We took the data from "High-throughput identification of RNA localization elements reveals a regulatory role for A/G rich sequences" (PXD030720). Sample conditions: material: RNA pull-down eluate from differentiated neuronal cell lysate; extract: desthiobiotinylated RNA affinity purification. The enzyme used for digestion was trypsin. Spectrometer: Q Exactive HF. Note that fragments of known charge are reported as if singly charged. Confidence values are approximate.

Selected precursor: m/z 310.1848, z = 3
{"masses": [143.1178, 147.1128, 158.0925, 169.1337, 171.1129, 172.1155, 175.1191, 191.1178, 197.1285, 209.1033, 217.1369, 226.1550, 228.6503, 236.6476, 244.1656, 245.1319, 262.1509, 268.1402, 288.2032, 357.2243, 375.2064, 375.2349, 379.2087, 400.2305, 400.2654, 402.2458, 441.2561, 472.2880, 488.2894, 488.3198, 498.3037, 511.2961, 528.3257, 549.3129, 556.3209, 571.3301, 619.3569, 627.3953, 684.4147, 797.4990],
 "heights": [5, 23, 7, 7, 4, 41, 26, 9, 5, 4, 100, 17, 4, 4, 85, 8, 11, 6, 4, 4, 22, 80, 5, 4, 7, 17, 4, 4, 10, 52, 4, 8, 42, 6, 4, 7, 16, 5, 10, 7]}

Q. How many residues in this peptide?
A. It has 8 residues.

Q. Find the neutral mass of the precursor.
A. In daltons, 927.533, from (m/z − 1.00728) × 3.

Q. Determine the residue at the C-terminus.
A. Lysine, K.

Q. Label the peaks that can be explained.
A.
| m/z | ion |
|---|---|
| 147.1128 | y1 |
| 244.1656 | y2 |
| 400.2654 | y3 |
| 528.3257 | y4 |
| 627.3953 | y5 |
| 684.4147 | y6 |
| 797.4990 | y7 |
| 245.1319 | b2 |
| 226.1550 | y2-H2O |
| 511.2961 | y4-NH3 |
| 217.1369 | a2 |
| 143.1178 | int. LG-CO |
| 171.1129 | int. LG |
| 441.2561 | int. GVQR |

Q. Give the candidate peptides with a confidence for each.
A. MLGVQRPK - 0.99

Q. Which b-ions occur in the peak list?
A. b2.

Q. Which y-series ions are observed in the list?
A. y1, y2, y3, y4, y5, y6 and y7.

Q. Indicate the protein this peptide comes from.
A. Myb-binding protein 1A (Mybbp1a, Q7TPV4), residues 1142 to 1149.

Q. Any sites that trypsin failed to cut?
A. The peptide contains none.